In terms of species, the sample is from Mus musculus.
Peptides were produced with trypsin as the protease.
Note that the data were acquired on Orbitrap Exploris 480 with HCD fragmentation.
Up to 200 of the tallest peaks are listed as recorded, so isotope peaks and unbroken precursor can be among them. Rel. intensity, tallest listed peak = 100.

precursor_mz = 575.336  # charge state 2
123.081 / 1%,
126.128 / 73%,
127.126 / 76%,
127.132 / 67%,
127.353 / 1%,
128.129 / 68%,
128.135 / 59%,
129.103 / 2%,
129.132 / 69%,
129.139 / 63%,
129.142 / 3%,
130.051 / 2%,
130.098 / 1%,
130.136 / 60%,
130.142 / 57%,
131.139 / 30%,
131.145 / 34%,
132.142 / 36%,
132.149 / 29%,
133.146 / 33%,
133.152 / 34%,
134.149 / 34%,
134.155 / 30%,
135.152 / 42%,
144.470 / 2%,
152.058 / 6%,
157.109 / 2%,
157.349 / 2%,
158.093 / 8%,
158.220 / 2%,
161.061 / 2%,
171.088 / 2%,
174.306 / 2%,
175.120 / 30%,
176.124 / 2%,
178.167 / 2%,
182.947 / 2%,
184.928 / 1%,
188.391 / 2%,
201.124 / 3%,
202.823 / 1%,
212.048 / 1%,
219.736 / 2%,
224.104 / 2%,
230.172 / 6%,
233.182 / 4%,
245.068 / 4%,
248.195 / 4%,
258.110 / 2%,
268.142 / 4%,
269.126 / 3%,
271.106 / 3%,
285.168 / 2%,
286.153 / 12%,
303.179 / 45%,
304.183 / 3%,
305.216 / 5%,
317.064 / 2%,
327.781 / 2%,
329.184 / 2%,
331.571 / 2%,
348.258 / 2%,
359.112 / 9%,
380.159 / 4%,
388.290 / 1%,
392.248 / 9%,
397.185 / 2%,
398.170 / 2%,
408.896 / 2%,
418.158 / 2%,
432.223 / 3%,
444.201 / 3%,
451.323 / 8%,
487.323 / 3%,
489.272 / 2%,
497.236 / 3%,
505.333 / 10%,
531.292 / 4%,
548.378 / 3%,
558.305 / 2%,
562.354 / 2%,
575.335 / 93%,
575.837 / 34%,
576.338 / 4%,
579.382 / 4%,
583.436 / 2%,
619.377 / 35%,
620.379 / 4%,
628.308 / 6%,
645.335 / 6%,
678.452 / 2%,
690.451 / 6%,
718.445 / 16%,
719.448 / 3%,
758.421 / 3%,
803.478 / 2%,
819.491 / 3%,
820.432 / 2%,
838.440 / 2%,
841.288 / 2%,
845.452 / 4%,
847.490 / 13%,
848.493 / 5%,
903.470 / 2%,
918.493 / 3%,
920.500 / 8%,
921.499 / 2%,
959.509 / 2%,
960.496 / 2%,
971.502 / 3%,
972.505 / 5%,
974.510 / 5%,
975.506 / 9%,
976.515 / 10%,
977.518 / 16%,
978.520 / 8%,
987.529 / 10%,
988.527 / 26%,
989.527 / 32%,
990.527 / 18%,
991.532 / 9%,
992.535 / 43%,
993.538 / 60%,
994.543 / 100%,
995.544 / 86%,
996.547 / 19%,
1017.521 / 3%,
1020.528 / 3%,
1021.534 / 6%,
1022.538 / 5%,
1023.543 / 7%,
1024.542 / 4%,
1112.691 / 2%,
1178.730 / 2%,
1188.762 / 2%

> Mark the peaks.
175.120	y1 +R
303.179	y2 +Q
432.223	y3 +E
531.292	y4 +V
645.335	y5 +N
758.421	y6 +L
392.248	b1 +(+304.21)-S
505.333	b2 +L
619.377	b3 +N
718.445	b4 +V
847.490	b5 +E
157.109	y1-H2O
158.093	y1-NH3
285.168	y2-H2O
286.153	y2-NH3
628.308	y5-NH3
487.323	b2-H2O
690.451	a4
819.491	a5
575.335	precursor++
305.216	tag ion
126.128	reporter
127.126	reporter
127.132	reporter
128.129	reporter
128.135	reporter
129.132	reporter
129.139	reporter
129.142	reporter
130.136	reporter
130.142	reporter
131.139	reporter
131.145	reporter
132.142	reporter
132.149	reporter
133.146	reporter
133.152	reporter
134.149	reporter
134.155	reporter
135.152	reporter
176.124	y1 isotope
304.183	y2 isotope
575.837	precursor++ isotope
576.338	precursor++ 2nd isotope
620.379	b3 isotope
719.448	b4 isotope
848.493	b5 isotope

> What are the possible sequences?
(+304.21)-SLNVEQR 0.99

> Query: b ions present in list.
b1, b2, b3, b4 and b5.